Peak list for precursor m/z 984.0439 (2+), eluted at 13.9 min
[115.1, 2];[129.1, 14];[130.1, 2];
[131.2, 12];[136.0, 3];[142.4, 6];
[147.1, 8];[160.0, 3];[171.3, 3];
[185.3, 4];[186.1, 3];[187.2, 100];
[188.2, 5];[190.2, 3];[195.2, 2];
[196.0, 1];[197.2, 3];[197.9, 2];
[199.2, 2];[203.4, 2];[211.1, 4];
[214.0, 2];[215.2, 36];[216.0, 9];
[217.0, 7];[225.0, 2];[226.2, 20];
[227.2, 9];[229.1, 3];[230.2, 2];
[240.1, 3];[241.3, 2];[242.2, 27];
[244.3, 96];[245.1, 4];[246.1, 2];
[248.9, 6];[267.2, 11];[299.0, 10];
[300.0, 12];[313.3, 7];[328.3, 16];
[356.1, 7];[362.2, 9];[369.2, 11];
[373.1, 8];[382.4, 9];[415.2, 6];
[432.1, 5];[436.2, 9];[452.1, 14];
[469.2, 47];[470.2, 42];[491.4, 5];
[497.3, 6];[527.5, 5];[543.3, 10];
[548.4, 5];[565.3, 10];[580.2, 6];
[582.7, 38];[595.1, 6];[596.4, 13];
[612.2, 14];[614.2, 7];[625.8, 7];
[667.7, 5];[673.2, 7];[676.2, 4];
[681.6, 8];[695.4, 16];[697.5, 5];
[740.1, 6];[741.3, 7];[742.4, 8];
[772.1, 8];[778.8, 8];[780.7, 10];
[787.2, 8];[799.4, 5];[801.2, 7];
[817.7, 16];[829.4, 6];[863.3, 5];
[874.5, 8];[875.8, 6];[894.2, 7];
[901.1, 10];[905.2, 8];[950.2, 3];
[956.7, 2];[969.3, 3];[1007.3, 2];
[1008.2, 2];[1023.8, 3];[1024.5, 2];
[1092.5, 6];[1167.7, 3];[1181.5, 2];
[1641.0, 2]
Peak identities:
y1 +K	147.1
y2 +P	244.3
y4 +PQ	469.2
y6 +LL	695.4
y10	1023.8
b2 +TI	215.2
b3 +L	328.3
y1-H2O	129.1
y2-H2O	226.2
y5-NH3	565.3
b2-H2O	197.2
a2	187.2
y5 or y12-H2O²⁺	582.7
Candidates: {"TILQGSGEGTGLSALLPQPK": "90%"}
Modifications: none; Elemental formula: C86H147N23O29; Calculated mass: 1966.0735 Da; Share of listed intensity explained: 42%; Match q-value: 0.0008; Neutral mass: 1966.073 Da

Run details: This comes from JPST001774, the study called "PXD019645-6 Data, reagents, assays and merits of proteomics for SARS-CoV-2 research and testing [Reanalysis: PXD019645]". Cleavage enzyme: trypsin. Instrument: Orbitrap Fusion Lumos. Expect fragment mass errors of up to 0.5 m/z.